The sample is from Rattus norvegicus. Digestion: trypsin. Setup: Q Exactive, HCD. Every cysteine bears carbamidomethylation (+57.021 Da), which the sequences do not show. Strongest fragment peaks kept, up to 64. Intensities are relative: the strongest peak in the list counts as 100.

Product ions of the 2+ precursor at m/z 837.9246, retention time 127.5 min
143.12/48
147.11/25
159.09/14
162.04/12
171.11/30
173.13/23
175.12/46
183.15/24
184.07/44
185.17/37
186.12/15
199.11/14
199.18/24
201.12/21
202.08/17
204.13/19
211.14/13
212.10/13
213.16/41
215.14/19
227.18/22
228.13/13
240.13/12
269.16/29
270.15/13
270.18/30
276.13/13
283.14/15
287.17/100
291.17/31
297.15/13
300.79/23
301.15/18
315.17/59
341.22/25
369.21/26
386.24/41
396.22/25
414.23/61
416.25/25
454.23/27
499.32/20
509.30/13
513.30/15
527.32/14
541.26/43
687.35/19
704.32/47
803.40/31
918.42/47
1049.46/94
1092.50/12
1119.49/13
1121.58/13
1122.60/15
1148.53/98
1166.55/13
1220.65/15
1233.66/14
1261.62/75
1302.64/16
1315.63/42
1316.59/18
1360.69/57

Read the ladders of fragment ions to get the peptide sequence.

The precursor at m/z 837.9246, charge 2+, has a neutral mass of 1673.835 Da.

y ions, from the C-terminus, starting at water plus a proton (19.018):
y1 147.11: +128.09 = K
y2 204.13: +57.02 = G
y3 291.17: +87.04 = S
y4 454.23: +163.06 = Y
y5 541.26: +87.03 = S
y6 704.32: +163.06 = Y
y7 803.40: +99.08 = V
y8 918.42: +115.02 = D
y9 1049.46: +131.04 = M
y10 1148.53: +99.07 = V
y11 1261.62: +113.09 = L/I
y12 1360.69: +99.07 = V
From: last y ion; to: whole peptide (MH+); difference: 314.15 = a gap that could be Q + W

Reading the b ions from the N-terminus, with a proton (1.007) as the start:
b? 202.08: +201.07 = a gap that could be N + S
b? 315.17: +113.09 = L/I
b? 414.23: +99.06 = V
b? 527.32: +113.09 = L/I

That gives [201.07]LVLVMDVYSYSGK; these steps do not settle the rest. Leu and Ile weigh the same, so both are written L.

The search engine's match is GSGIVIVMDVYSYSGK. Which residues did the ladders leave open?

201.07 = GSG (calculated 201.075)
The peptide's calculated mass is 1673.833 Da.

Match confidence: 99%
Labelled peaks:
- int(GI-CO), 143.12
- y(1), 147.11
- int(GI), 171.11
- b(3)-H2O, 184.07
- int(IV-CO), 185.17
- y(2)-H2O, 186.12
- b(3), 202.08
- y(2), 204.13
- int(IV), 213.16
- int(GIV), 270.18
- a(4), 287.17
- y(3), 291.17
- b(4)-H2O, 297.15
- b(4), 315.17
- a(5), 386.24
- b(5)-H2O, 396.22
- b(5), 414.23
- y(4), 454.23
- a(6), 499.32
- b(6)-H2O, 509.30
- b(6), 527.32
- y(5), 541.26
- y(6), 704.32
- y(7), 803.40
- y(8), 918.42
- y(9), 1049.46
- y(10), 1148.53
- y(11), 1261.62
- y(12), 1360.69